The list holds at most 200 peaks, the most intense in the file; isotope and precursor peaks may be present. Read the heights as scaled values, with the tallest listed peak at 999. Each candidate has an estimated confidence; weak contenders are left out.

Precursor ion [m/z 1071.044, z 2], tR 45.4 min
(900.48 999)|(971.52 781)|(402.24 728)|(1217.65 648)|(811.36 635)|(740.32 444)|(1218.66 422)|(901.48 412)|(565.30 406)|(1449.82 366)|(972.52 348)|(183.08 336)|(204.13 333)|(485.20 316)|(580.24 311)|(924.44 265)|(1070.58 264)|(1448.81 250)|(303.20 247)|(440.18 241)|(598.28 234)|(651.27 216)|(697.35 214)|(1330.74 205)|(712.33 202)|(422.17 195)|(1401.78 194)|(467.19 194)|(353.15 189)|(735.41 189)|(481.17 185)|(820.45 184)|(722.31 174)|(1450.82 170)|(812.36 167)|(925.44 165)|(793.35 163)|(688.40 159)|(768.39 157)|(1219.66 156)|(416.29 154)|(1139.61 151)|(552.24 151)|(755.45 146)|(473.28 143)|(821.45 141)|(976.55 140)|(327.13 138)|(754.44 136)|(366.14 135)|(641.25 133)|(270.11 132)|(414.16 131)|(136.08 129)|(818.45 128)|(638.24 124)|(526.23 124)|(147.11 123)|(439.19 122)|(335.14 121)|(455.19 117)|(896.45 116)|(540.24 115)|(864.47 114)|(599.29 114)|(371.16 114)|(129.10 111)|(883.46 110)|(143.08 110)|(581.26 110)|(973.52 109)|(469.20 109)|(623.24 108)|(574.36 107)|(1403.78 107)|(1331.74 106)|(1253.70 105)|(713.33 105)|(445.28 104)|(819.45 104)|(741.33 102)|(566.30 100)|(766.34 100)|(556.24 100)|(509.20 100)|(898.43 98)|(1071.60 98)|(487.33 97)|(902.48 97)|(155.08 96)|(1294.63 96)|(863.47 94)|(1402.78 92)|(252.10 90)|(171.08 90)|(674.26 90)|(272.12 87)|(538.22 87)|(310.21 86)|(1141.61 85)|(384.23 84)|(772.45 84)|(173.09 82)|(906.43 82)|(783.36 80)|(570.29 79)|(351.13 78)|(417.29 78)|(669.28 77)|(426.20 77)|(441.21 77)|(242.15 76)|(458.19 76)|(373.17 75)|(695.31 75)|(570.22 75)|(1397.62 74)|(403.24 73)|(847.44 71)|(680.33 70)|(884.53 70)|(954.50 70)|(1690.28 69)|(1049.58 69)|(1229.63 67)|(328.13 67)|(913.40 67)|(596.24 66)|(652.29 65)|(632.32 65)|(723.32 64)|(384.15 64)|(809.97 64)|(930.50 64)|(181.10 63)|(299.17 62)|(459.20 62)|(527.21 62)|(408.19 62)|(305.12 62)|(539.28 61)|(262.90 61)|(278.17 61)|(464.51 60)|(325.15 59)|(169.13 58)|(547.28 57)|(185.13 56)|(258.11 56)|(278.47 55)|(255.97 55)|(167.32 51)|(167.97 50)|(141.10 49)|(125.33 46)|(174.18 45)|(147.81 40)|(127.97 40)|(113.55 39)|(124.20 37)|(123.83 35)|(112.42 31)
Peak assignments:
- y1+ +K, 147.11
- y2+ +G, 204.13
- y3+ +V, 303.20
- y4+ +I, 416.29
- y5+ +A, 487.33
- y6+ +S, 574.36
- y7+ +N, 688.40
- y9+ +PD, 900.48
- y10+ +A, 971.52
- y12+ +FV, 1217.65
- y13+ +I, 1330.74
- y14+ +A, 1401.78
- b2+ +AA, 143.08
- b3+ +E, 272.12
- b4+ +T, 373.17
- b5+ +H(ox), 526.23
- b6+ +D, 641.25
- b7+ +V, 740.32
- b8+ +A, 811.36
- b9+ +I, 924.44
- y1-H2O+, 129.10
- y9-NH3+, 883.46
- y10-NH3+, 954.50
- b6-H2O+, 623.24
- b7-H2O+, 722.31
- b8-H2O+, 793.35
- b9-H2O+, 906.43
- a7+, 712.33
- a8+, 783.36
- a9+, 896.45
- int. PDN, 327.13
- int. ETH(ox)-H2O, 366.14
- int. ETH(ox), 384.15
- int. PDNS, 414.16
- int. H(ox)DVA, 439.19
- int. AETH(ox), 455.19
- int. TH(ox)DV, 469.20
- int. PDNSA, 485.20
- int. PDNSAI, 598.28
- int. PDN 13C, 328.13
- y4+ 13C, 417.29
- int. PDNSAI 13C, 599.29
- a7+ 13C, 713.33
- b7-H2O+ 13C, 723.32
- b7+ 13C, 741.33
- b8+ 13C, 812.36
- y9+ 13C, 901.48
- y9+ 13C2, 902.48
- b9+ 13C, 925.44
- y10+ 13C, 972.52
- y10+ 13C2, 973.52
- y12+ 13C, 1218.66
- y12+ 13C2, 1219.66
- y13+ 13C, 1331.74
- y14+ 13C, 1402.78
- y14+ 13C2, 1403.78
Putative IDs:
  AAETH(ox)DVAIFVAPDNSAIVGK (confidence 85%)
  other (confidence 15%)
Elemental formula: C94H149N25O32
Calculated monoisotopic mass: 2140.0800 Da
Cleavages seen: 17 of 20
Precursor neutral mass: 2140.073 Da

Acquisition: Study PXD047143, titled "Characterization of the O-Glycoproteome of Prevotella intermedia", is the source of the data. Sample organism: Prevotella intermedia ATCC 25611 = DSM 20706. The sample: strain: ATCC 25611. For digestion, trypsin was used. Run on Orbitrap Fusion Lumos.